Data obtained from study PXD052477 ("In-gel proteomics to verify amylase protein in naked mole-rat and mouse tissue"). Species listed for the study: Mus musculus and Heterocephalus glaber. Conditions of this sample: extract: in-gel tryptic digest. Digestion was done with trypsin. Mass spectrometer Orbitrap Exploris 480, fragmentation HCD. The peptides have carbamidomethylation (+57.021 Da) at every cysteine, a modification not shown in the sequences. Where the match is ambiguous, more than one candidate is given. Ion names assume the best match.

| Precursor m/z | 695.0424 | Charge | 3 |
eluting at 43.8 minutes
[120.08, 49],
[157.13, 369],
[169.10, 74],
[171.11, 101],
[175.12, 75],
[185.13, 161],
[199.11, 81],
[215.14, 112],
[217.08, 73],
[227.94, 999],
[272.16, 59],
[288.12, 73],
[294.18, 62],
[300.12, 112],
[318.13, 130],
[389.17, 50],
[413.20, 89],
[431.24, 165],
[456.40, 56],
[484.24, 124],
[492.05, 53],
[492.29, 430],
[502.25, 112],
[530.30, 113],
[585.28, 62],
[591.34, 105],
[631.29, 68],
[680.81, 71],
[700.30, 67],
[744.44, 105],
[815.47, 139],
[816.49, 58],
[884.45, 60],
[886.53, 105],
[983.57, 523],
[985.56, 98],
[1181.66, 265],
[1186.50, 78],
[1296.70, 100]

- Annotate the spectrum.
  y2 +FK	294.18
y3 +H	431.24
y4 +V	530.30
y6 +TI	744.44
y7 +A	815.47
y8 +A	886.53
y9 +P	983.57
y9^2	492.29
y11 +PT	1181.66
y11^2	591.34
y12 +D	1296.70
b2 +AI	185.13
b3 +S	272.16
b5 +ET	502.25
b5-H2O	484.24
b9-H2O	884.45
a2	157.13
internal PA	169.10
internal PT-CO	171.11
internal PT	199.11
internal TL	215.14
internal SE	217.08
internal TAD	288.12
internal SET-H2O	300.12
internal SET	318.13
Imm-F	120.08

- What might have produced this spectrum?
  AISETLTADPTPAATIVHFK
Confidence: confident

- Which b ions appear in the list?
  b2, b3 and b5.

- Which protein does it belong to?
  Tensin-1 (Tns1, A0AAX6RPT0, Heterocephalus glaber), residues 1700 to 1719 (shared; other genes: 1).